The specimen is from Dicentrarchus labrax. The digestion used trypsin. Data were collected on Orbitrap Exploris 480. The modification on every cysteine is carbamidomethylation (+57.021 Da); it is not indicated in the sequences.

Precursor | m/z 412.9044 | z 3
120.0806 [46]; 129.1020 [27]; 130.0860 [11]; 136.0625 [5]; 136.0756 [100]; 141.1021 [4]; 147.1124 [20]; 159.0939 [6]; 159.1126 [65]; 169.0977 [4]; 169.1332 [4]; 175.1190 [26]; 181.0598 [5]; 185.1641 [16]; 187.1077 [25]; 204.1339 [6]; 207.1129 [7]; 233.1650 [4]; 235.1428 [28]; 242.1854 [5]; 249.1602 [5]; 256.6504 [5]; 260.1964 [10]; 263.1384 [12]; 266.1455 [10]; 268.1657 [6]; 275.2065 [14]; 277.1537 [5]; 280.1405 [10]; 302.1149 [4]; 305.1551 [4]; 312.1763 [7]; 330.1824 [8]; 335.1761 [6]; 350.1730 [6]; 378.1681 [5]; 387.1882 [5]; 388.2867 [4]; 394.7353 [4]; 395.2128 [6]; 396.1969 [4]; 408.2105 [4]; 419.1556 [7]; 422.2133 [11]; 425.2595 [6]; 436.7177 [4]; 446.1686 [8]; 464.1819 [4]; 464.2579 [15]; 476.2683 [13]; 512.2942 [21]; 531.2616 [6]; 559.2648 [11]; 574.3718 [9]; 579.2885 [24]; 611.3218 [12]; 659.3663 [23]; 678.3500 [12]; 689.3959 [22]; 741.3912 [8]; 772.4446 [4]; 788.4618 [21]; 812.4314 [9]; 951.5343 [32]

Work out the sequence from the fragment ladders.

With m/z 412.9044 and charge 3+, the precursor has a neutral mass of 1235.691 Da.

Starting from water plus a proton (19.018), the y series reads from the C-terminus:
y1 147.1124: +128.0946 = K
y2 275.2065: +128.0941 = K
y3 388.2867: +113.0802 = L/I
y4 574.3718: +186.0851 = W
y5 689.3959: +115.0241 = D
y6 788.4618: +99.0659 = V
y7 951.5343: +163.0725 = Y
End of the y ladder to MH+: 285.16 = a gap that could be V + W

That gives (285.16 Da)YVDWLKK; these steps do not settle the rest. I and L are not distinguished.

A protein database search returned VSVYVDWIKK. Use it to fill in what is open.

VSV accounts for the 285.16 gap (calc. 285.169).
The whole peptide comes to 1235.691 Da, against 1235.691 measured.

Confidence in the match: confident, 99%
Peak identities:
| m/z | ion |
|---|---|
| 129.10 | y1-H2O |
| 130.09 | y1-NH3 |
| 136.08 | imm. Y |
| 147.11 | y1 |
| 159.09 | imm. W |
| 159.11 | a2 |
| 169.10 | b2-H2O |
| 187.11 | b2 |
| 235.14 | VY-CO internal |
| 242.19 | IK internal |
| 263.14 | VY internal |
| 268.17 | b3-H2O |
| 275.21 | y2 |
| 302.11 | DW internal |
| 350.17 | SVY internal |
| 378.17 | YVD internal |
| 388.29 | y3 |
| 394.74 | y6 2+ |
| 476.27 | y7 2+ |
| 574.37 | y4 |
| 689.40 | y5 |
| 788.46 | y6 |
| 951.53 | y7 |